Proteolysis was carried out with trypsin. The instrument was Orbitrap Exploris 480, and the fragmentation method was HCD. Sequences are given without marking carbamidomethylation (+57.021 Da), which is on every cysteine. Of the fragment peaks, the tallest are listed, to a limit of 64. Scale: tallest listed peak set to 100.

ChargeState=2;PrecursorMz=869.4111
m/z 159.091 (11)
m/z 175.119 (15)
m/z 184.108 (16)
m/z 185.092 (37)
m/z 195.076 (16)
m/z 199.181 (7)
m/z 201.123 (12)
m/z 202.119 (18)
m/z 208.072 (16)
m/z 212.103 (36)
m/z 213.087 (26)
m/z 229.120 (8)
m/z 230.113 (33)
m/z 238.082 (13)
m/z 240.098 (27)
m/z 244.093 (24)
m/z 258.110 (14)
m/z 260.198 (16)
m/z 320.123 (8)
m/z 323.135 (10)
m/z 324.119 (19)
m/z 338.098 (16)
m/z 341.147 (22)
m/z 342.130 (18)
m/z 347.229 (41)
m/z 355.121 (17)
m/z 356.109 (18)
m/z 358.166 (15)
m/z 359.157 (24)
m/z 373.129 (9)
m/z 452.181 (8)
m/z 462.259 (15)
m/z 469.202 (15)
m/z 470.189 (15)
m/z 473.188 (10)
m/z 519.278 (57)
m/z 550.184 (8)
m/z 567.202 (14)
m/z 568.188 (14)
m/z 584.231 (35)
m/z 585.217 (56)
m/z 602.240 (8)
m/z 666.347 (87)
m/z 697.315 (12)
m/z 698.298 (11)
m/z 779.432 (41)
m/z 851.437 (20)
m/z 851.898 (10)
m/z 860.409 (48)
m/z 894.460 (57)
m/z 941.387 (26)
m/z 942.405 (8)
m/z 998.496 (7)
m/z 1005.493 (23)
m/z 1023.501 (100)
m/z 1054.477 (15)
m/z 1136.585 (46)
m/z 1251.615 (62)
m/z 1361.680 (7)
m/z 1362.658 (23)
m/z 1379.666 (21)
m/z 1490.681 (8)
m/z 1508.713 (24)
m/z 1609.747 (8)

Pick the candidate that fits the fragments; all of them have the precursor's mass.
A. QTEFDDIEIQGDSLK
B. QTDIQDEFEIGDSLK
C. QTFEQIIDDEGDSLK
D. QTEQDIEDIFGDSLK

Selected: D, QTEQDIEDIFGDSLK.

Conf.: 0.99
Assignments: y2 at 260.198, y3 at 347.229, y4 at 462.259, y5 at 519.278, y6 at 666.347, y7 at 779.432, y8 at 894.460, y9 at 1023.501, y10 at 1136.585, y11 at 1251.615, y12 at 1379.666, y13 at 1508.713, b2 at 230.113, b3 at 359.157, b5 at 602.240, y9-H2O at 1005.493, b2-H2O at 212.103, b2-NH3 at 213.087, b3-H2O at 341.147, b3-NH3 at 342.130, b4-H2O at 469.202, b4-NH3 at 470.189, b5-H2O at 584.231, b5-NH3 at 585.217, b6-H2O at 697.315, b6-NH3 at 698.298, b8-H2O at 941.387, b9-H2O at 1054.477, a2 at 202.119, prec-H2O^2 at 860.409, internal SL at 201.123, internal DI at 229.120, internal EQ-H2O at 240.098, internal QD at 244.093, internal EQ at 258.110, internal FGD at 320.123, internal DIED at 473.188